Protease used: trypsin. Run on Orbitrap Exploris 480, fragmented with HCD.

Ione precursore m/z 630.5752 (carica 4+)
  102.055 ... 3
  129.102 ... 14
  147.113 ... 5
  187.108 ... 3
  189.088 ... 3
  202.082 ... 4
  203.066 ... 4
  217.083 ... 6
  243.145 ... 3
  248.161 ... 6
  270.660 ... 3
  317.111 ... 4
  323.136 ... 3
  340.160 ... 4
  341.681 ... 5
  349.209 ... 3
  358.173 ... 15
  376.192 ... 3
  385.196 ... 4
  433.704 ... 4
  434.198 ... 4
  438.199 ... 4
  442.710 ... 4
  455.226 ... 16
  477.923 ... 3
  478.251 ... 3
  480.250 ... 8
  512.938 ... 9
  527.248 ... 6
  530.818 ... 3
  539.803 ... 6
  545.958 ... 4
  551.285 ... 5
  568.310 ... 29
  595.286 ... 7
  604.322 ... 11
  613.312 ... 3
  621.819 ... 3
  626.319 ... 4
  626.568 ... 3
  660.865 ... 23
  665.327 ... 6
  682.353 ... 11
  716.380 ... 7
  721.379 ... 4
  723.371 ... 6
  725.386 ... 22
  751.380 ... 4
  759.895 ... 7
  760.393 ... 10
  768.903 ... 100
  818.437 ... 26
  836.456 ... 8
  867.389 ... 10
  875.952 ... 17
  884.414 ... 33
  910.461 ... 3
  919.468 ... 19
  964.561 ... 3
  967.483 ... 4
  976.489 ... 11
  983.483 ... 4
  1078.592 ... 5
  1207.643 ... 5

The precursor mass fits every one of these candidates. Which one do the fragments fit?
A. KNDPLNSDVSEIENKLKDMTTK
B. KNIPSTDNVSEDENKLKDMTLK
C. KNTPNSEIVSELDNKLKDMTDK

It is A, KNDPLNSDVSEIENKLKDMTTK. Matches among the b and y ions: 32 for A, 3 for B and 2 for C.

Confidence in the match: 99%
Fragment annotation:
102.055: imm. E
129.102: y1-H2O+
147.113: y1+
187.108: internal-VS
189.088: internal-SE-CO
202.082: internal-NS
203.066: internal-SD
217.083: internal-SE
243.145: b2+
248.161: y2+
317.111: internal-NSD
340.160: b3-H2O+
341.681: b6++
349.209: y3+
358.173: b3+
376.192: b7-H2O++
385.196: b7++
433.704: b8-H2O++
434.198: b8-NH3++
438.199: b4-NH3+
442.710: b8++
455.226: b4+
480.250: y4+
512.938: y13+++
527.248: b10-NH3++
539.803: y9++
545.958: y14+++
551.285: b5-NH3+
568.310: b5+
604.322: y10++
613.312: y16+++
626.319: precursor-NH3++++
626.568: precursor-NH3++++ iso1
660.865: y11++
665.327: b6-NH3+
682.353: b6+
716.380: y12-H2O++
721.379: y19+++
723.371: y6+
725.386: y12++
751.380: b7-H2O+
759.895: y13-H2O++
760.393: y13-NH3++
768.903: y13++
818.437: y14++
836.456: y7+
867.389: b8-NH3+
875.952: y15++
884.414: b8+
910.461: y16-H2O++
919.468: y16++
964.561: y8+
967.483: y17-H2O++
976.489: y17++
983.483: b9+
1078.592: y9+
1207.643: y10+